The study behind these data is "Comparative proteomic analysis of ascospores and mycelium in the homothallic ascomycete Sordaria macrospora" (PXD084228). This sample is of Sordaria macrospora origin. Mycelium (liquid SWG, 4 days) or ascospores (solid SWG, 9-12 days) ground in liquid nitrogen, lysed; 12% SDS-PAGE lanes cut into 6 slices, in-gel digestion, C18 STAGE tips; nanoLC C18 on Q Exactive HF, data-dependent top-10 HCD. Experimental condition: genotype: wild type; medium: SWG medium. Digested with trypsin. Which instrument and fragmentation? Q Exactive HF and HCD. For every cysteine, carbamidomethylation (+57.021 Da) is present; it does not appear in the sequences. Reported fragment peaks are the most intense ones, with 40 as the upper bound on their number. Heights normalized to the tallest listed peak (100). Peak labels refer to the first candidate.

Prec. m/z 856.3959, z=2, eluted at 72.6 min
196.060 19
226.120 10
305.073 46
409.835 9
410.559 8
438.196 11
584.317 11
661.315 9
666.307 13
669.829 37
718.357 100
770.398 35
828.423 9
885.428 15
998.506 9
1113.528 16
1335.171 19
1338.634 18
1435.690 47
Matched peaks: {"584.32": "y4", "770.40": "y5 +W", "885.43": "y6 +D", "998.51": "y7 +I", "1113.53": "y8 +D", "1338.63": "y10 +PQ", "669.83": "y10++", "1435.69": "y11 +P", "718.36": "y11++", "661.32": "y10-NH3++", "226.12": "int(PQ)", "438.20": "int(PPQD)", "666.31": "int(PPQDID)"}
Leading candidate: EM(ox)PPQDIDWFYVR
How sure: 0.99
Alternatives: nothing close
Mods: oxidation on M2
Explained intensity: 75%
Bond coverage: 7 of 12
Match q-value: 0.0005
Protein: 40S ribosomal protein S19 (SMACR_02105, A0A8S8ZGC6)